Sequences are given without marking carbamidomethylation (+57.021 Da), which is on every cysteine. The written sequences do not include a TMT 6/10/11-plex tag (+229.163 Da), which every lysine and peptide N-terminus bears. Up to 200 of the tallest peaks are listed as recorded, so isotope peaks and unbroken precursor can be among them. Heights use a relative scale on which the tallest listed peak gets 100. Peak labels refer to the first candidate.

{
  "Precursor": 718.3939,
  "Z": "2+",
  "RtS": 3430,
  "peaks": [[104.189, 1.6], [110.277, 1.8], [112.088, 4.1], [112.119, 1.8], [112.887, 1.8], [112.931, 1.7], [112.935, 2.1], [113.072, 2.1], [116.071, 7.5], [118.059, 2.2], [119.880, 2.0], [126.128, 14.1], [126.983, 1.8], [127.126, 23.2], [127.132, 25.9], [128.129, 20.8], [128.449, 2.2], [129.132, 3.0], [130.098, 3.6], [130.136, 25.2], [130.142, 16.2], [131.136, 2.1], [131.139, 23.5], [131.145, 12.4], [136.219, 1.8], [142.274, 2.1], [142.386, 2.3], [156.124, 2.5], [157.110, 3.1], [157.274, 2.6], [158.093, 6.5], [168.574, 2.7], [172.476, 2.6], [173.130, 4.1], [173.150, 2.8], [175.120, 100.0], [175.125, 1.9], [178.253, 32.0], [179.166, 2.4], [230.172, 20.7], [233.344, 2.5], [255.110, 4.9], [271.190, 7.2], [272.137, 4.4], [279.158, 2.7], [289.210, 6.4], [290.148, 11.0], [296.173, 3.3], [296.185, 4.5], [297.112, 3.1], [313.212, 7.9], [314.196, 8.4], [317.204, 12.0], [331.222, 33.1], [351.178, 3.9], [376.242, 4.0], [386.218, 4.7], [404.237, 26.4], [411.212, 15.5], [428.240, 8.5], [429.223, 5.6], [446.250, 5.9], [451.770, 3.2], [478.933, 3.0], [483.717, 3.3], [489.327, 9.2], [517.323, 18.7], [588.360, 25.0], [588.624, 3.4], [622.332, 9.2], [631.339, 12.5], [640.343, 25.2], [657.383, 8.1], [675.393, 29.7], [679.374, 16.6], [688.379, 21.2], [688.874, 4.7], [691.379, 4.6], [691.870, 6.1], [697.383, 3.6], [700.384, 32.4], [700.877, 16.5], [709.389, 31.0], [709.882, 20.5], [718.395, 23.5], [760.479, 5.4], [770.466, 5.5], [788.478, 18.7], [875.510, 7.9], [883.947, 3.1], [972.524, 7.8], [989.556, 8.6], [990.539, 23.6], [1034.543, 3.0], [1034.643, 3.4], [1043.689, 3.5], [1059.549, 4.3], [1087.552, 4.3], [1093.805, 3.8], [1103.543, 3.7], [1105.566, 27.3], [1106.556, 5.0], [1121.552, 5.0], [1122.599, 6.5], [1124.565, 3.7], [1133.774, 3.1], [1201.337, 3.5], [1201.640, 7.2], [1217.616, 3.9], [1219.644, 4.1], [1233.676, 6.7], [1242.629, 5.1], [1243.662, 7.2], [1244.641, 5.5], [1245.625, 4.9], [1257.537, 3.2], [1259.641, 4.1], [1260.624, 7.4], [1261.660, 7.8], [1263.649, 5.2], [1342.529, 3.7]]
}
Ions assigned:
  112.088 imm. R-NH3
  126.128 tag reporter
  127.126 tag reporter
  127.132 tag reporter
  128.129 tag reporter
  129.132 tag reporter
  130.136 tag reporter
  130.142 tag reporter
  131.136 tag reporter
  131.139 tag reporter
  131.145 tag reporter
  157.110 y1-H2O
  158.093 y1-NH3
  175.120 y1
  230.172 tag ion
  272.137 DR internal
  289.210 a1
  313.212 y2-H2O
  314.196 y2-NH3
  317.204 b1
  331.222 y2
  376.242 a2
  404.237 b2
  428.240 y3-H2O
  429.223 y3-NH3
  446.250 y3
  489.327 a3
  517.323 b3
  588.360 b4
  622.332 b10-H2O 2+
  631.339 b10 2+
  657.383 b5-H2O
  675.393 b5
  709.389 precursor-H2O 2+
  709.882 precursor-NH3 2+
  718.395 precursor 2+
  760.479 a6
  770.466 b6-H2O
  788.478 b6
  875.510 b7
  972.524 b8-H2O
  990.539 b8
  1087.552 b9-H2O
  1105.566 b9
  1233.676 a10
  1243.662 b10-H2O
  1244.641 b10-NH3
  1261.660 b10
Plausible peptides:
1) SSIASISDDRR - firm
Matched intensity: 64% | Backbone bonds with an ion: 10 of 10 | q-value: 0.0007 | Source protein: L-lactate permease (Dhaf_3406, B8FPJ2) | Position in protein: 105-115

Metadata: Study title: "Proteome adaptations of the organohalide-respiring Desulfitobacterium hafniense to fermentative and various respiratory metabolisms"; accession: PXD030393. Sampled organism(s): Desulfitobacterium hafniense DCB-2. Sample details: strain: DCB-2; material: cells; extract: OFF-Gel peptide fraction; fraction: 08. Protein cleavage by trypsin. Mass spectrometer: Orbitrap Fusion Lumos. Fragmentation method: HCD.